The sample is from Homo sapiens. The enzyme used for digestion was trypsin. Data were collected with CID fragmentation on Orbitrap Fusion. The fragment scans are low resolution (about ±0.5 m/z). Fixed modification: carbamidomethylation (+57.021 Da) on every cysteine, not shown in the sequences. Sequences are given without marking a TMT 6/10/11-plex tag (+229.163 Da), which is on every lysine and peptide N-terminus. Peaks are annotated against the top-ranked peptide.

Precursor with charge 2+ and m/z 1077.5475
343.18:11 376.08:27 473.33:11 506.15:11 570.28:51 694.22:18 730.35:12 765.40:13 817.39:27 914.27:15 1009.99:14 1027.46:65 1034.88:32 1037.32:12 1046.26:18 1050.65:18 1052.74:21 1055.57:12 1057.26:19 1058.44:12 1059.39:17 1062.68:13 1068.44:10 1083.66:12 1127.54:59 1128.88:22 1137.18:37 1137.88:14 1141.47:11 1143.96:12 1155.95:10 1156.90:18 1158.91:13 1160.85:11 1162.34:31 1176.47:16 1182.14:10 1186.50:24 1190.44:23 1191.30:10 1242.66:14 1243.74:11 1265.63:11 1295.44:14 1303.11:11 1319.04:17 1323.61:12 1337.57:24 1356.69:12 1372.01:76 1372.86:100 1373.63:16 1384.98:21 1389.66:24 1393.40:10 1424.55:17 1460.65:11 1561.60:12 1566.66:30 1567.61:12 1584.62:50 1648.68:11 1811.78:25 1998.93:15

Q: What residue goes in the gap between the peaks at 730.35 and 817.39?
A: gap=87.04; residue=serine (S); residue mass=87.03

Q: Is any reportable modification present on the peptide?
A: No modifications to list.

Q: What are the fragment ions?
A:
  376.08 y(1) +K
  473.33 y(2) +P
  570.28 y(3) +P
  730.35 y(4) +C
  817.39 y(5) +S
  1127.54 y(7) +YF
  1242.66 y(8) +D
  1389.66 y(9) +F
  1460.65 y(10) +A
  1561.60 y(11) +T
  1648.68 y(12) +S
  1811.78 y(13) +Y
  343.18 b(1) +I
  506.15 b(2) +Y
  694.22 b(4) +ST
  765.40 b(5) +A
  1027.46 b(7) +FD
  1190.44 b(8) +Y
  1337.57 b(9) +F
  1424.55 b(10) +S
  1584.62 b(11) +C
  1566.66 b(11)-H2O
  1068.44 precursor-H2O++
  1191.30 b(8) 13C
  1243.74 y(8) 13C
  1567.61 b(11)-H2O 13C

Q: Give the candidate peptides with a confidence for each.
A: IYSTAFDYFSCPPK
P(correct): 0.99
Next best: nothing close

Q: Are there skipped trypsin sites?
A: It has none.

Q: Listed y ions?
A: y1, y2, y3, y4, y5, y7, y8, y9, y10, y11, y12 and y13.